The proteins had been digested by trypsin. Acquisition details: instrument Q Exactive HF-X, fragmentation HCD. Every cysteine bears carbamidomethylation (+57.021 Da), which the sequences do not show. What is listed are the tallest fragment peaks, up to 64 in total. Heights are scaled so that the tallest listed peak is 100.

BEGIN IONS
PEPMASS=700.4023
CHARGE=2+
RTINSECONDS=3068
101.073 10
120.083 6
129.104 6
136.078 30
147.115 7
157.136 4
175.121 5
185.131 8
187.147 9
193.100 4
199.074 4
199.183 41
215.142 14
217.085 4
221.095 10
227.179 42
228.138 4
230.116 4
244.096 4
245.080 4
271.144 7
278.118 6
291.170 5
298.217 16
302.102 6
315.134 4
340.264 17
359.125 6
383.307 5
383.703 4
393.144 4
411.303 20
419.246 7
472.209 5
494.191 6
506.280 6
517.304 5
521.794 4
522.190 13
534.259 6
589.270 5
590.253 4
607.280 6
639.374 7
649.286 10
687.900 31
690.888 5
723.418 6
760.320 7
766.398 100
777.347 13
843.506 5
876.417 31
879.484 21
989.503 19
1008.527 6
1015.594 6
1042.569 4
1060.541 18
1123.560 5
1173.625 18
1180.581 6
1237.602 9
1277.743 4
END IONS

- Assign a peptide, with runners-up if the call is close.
  LILAIVQDQDSGK
Reliability: almost certain, 99%

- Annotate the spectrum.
    147.115 y_1
  291.170 y_3
  534.259 y_5
  649.286 y_6
  777.347 y_7
  876.417 y_8
  989.503 y_9
  1060.541 y_10
  1173.625 y_11
  227.179 b_2
  340.264 b_3
  411.303 b_4
  129.104 y_1-H2O
  760.320 y_7-NH3
  199.183 a_2
  383.307 a_4
  298.217 int ILA
  359.125 int DQD
  101.073 Imm-Q

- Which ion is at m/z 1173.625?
  Ion: y_11. m/z: 1173.625. Corresponds to the last 11 residues (LAIVQDQDSGK), charge 1+.